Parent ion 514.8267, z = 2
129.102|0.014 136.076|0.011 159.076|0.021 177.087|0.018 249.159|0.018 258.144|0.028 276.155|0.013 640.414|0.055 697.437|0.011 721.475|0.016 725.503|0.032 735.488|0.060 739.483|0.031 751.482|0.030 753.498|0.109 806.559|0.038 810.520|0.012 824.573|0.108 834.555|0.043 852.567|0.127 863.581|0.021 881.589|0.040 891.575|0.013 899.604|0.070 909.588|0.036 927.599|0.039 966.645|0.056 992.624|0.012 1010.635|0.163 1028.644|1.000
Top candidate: EIRLKIVGT (99%)
Modifications: none | Calculated monoisotopic mass: 1027.6390 Da | Mass error: -0.1 ppm | Explained intensity: 79% | Cleavages seen: 5 of 8 | Protein's organism: Homo sapiens | Residues whose order the peaks leave open: I2-K5
Peak identities: 159.076 -> y2-H2O+; 177.087 -> y2+; 258.144 -> y3-H2O+; 276.155 -> y3+; 640.414 -> b5+; 725.503 -> a6+; 735.488 -> b6-H2O+; 753.498 -> b6+; 824.573 -> a7+; 834.555 -> b7-H2O+; 852.567 -> b7+; 881.589 -> y8-H2O+; 891.575 -> b8-H2O+; 899.604 -> y8+; 909.588 -> b8+; 1028.644 -> parent+

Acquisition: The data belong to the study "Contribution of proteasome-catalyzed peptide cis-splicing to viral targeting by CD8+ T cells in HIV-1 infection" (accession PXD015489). Source organism: Homo sapiens. Sample conditions: strain: C8166; material: T cell line cells; treatment: uninfected; extract: HLA class I-bound peptides (W6/32 immunoprecipitation). Prep note: protease digestion skipped. Spectrometer: Orbitrap Fusion Lumos.